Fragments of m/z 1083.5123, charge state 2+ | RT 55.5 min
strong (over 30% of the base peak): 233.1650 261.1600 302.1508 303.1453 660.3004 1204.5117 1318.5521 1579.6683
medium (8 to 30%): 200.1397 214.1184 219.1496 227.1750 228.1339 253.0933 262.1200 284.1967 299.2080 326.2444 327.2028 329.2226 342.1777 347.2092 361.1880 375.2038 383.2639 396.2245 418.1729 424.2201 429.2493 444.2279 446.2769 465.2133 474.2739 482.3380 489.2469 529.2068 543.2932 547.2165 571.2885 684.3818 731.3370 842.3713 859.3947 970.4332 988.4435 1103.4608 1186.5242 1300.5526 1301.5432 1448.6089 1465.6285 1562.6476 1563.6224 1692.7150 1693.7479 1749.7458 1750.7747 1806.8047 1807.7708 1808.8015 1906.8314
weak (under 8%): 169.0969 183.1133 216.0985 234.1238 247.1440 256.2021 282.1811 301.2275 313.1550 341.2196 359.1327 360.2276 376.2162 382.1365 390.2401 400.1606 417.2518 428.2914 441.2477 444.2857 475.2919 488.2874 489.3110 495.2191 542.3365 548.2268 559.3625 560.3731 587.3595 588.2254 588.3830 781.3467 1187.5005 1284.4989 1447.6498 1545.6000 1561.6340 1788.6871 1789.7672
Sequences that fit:
1) LFVGGLNFNTDEQALEDHF	0.99
Formula: C98H140N24O32; Calculated mass: 2165.0065 Da; Precursor mass error: +1.6 ppm; Share of listed intensity explained: 65%
Fragment assignments:
ion	m/z
y_2	303.15
y_3	418.17
y_4	547.22
y_5	660.30
y_6	731.34
y_7	859.39
y_8	988.44
y_9	1103.46
y_10	1204.51
y_11	1318.55
y_12	1465.63
y_13	1579.67
y_16	1806.80
b_2	261.16
b_3	360.23
b_4	417.25
b_5	474.27
b_6	587.36
y_3-H2O	400.16
y_4-H2O	529.21
y_7-NH3	842.37
y_8-H2O	970.43
y_10-NH3	1187.50
y_11-H2O	1300.55
y_11-NH3	1301.54
y_12-NH3	1448.61
y_13-NH3	1562.65
y_16-NH3	1789.77
b_7-NH3	684.38
a_2	233.17
a_5	446.28
a_6	559.36
internal-LN-CO	200.14
internal-VGG	214.12
internal-NT	216.10
internal-FV-CO	219.15
internal-LN	228.13
internal-NF-CO	234.12
internal-FV	247.14
internal-DH	253.09
internal-NF	262.12
internal-VGGL	327.20
internal-GGLN	342.18
internal-FVGG	361.19
internal-LNF	375.20
internal-EDH	382.14
internal-LNFN	489.25
internal-LEDH	495.22

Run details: Recorded for this sample: material: lung. Digestion of the proteins employed trypsin. Dissociation method: HCD.